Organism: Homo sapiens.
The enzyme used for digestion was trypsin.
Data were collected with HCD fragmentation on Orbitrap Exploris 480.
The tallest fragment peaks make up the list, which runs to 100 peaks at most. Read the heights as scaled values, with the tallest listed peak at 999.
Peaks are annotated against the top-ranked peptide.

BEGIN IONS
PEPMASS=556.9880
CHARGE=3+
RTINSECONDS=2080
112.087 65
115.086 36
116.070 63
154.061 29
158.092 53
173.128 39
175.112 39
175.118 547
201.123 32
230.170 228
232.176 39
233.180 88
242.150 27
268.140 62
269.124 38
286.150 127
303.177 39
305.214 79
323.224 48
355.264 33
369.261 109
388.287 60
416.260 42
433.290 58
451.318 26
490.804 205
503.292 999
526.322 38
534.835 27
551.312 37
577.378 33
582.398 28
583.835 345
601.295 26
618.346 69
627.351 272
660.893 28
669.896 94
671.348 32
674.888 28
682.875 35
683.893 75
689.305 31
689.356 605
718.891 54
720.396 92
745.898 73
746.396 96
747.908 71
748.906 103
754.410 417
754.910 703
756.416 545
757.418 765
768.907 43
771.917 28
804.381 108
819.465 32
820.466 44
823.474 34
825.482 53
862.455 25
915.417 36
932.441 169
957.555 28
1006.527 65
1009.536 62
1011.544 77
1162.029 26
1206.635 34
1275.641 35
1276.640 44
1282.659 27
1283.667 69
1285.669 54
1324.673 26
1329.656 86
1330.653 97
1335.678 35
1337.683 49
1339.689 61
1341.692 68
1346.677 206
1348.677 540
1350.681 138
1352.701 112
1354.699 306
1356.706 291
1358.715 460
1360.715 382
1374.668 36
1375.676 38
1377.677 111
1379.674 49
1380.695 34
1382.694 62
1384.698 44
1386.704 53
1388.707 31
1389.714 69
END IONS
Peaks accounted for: 175.118 -> y1, 303.177 -> y2, 416.260 -> y3, 503.292 -> y4, 689.356 -> y6, 804.381 -> y7, 932.441 -> y8, 369.261 -> b1(2+), 433.290 -> b2(2+), 490.804 -> b3(2+), 526.322 -> b4(2+), 583.835 -> b5(2+), 627.351 -> b6(2+), 683.893 -> b7(2+), 158.092 -> y1-NH3, 286.150 -> y2-NH3, 601.295 -> y5-NH3, 671.348 -> y6-H2O, 915.417 -> y8-NH3, 618.346 -> b6-H2O(2+), 674.888 -> b7-H2O(2+), 551.312 -> prec-NH3(3+), 112.087 -> immonium R-NH3, 305.214 -> intact tag
Likeliest peptide: (+304.21)-K(+304.21)QDADSLQR
Confidence in the match: high
Elemental formula: C58[13C]14H123N17[15N]4O23 | Monoisotopic mass: 1667.9452 Da | Explained intensity: 34% | Cleavages seen: 8 of 8 | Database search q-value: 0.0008 | From protein: Farnesyl pyrophosphate synthase (FDPS, P14324) | Protein positions: 142-150 | Neutral mass: 1667.942 Da | Residues the ladder does not order: none